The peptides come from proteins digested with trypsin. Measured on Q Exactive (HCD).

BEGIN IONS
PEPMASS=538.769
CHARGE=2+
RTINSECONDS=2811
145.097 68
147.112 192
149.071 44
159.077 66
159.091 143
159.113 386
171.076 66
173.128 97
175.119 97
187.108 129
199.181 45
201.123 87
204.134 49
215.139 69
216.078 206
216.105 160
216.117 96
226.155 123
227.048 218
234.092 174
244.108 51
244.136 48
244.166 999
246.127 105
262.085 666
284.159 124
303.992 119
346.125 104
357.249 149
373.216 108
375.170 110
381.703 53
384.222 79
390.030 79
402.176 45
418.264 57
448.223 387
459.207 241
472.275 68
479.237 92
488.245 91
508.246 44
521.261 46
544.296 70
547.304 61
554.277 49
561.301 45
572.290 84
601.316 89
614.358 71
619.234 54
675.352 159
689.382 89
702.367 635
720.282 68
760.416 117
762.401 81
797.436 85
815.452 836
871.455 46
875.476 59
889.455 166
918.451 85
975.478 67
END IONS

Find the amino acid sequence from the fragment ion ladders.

In neutral form, the 2+ precursor at m/z 538.769 has a mass of 1075.523 Da.

Start at 19.018 (water plus a proton) and follow the y series from the C-terminus:
y1 147.112: +128.094 = K
y2 244.166: +97.054 = P
y3 357.249: +113.083 = L/I
y4 472.275: +115.026 = D
y5 601.316: +129.041 = E
y6 702.367: +101.051 = T
y7 815.452: +113.085 = L/I
y8 975.478: +160.026 = C(+57.02)
From: last y ion; to: whole peptide (MH+); difference: 101.05 = T

Start at 1.007 (a proton) and follow the b series from the N-terminus:
b2 262.085: +261.078 = a gap consistent with C(+57.02) + T, or M(+15.99) + N
b3 375.170: +113.085 = L/I
b? 720.282: +345.112 = a gap that this step does not resolve
From the end of the b ladder to the whole peptide (MH+, less water): 338.24 = a gap that this step does not resolve

For the matched peptide, TC(cam)LTEDIPK, the calculated mass is 1075.522 Da. Telling L from I takes more than these masses.

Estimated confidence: 99%
Identified fragments:
y1	147.112
y2	244.166
y3	357.249
y4	472.275
y5	601.316
y6	702.367
y7	815.452
y8	975.478
y8^2+	488.245
b2	262.085
b3	375.170
b6	720.282
y2-H2O	226.155
y7-H2O	797.436
y8-H2O^2+	479.237
a2	234.092
LT internal	215.139
TED internal	346.125
LTED internal	459.207
Looks chimeric with: SVEAAAELSAK, charge 2, m/z 538.29; its peaks: b2 187.108, y4 418.264, y5 547.304, y7 689.382, y8 760.416